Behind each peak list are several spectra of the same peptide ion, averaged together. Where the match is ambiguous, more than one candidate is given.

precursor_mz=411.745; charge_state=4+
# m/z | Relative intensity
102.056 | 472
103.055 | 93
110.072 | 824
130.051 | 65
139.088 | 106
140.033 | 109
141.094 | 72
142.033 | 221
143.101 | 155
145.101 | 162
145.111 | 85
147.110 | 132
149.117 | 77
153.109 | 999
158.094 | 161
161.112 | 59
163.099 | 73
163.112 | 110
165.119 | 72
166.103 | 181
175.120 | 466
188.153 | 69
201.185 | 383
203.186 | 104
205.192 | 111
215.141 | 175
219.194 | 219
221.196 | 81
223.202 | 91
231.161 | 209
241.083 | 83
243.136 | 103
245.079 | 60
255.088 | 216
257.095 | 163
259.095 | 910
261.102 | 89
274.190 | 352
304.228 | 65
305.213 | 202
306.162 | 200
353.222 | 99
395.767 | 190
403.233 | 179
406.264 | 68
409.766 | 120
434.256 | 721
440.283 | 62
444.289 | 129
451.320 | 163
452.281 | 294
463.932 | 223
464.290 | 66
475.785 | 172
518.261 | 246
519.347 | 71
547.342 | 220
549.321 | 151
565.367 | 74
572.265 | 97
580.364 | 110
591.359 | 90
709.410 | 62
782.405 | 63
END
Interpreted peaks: b1 (434.256), E immonium (102.056), y1 (175.120), y2 (274.190), y4 (518.261), b2 (547.342), whole tag (305.213), y3 (403.233), y5^2 (475.785), y1-NH3 (158.094), y6^2 (549.321), a2 (519.347), a1 (406.264)
Assignment: [+304.2054]-ELFK[+304.2054]DEVR
Certainty: 0.99
Alternative assignments: nothing close
Elemental formula: C60[13C]14H122N18[15N]2O21 | Theoretical neutral mass: 1642.9504 Da | Share of listed intensity explained: 28% | Cleavages seen: 7 of 7 | Protein's organism: Escherichia coli | Residues the ladder does not order: none

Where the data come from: The sample derives from Escherichia coli. The technique used to fragment the peptides was HCD.